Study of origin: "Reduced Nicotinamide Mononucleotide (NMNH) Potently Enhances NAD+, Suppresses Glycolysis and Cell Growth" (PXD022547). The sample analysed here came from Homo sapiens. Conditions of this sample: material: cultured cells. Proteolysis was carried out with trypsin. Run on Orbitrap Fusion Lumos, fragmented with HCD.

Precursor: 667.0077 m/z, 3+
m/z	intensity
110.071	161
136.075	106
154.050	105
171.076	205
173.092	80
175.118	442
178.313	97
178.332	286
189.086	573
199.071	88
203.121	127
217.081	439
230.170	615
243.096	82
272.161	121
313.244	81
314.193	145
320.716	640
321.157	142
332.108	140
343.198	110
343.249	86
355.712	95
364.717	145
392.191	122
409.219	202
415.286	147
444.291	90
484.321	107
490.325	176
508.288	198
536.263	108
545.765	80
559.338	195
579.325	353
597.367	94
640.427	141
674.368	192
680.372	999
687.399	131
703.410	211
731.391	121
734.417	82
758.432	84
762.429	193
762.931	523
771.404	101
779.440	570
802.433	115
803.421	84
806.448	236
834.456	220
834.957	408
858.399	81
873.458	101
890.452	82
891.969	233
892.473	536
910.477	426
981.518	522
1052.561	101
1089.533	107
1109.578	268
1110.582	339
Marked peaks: y1 = 175.118 | y3 = 409.219 | y4 = 508.288 | y5 = 579.325 | y6 = 680.372 | y7 = 779.440 | y8 = 910.477 | y9 = 981.518 | y10 = 1052.561 | y11 = 1109.578 | y13^2+ = 762.429 | y15^2+ = 834.456 | y16^2+ = 891.969 | b2 = 217.081 | b3 = 332.108 | b7 = 890.452 | b10 = 1089.533 | y2-NH3 = 321.157 | y3-NH3 = 392.191 | y8-H2O = 892.473 | b2-H2O = 199.071 | b10-H2O^2+ = 536.263 | a2 = 189.086 | internal-TA = 173.092 | internal-VTA = 272.161 | internal-TAVA = 343.198 | internal-GK[TMT6plex] = 415.286 | internal-GSGK[TMT6plex] = 559.338 | immonium Y = 136.075 | cleaved tag = 230.170 | y15^2+ 13C = 834.957 | y11 13C = 1110.582
Leading candidate: SEDGSGK[TMT6plex]GAAMVTAVAYR
How sure: confident, 99%
Molecular formula: C81[13C]4H140N23[15N]O29S
Theoretical neutral mass: 1998.0043 Da
Precursor error: -1.5 ppm
Bond coverage: 13 of 17
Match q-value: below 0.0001
Protein: Hexokinase-2 (HK2, P52789)
Residues: 445-462
Species: Homo sapiens
Observed mass: 1998.001 Da
Residues whose order the peaks leave open: S1-E2, G4-S5, G6-K7, A16-Y17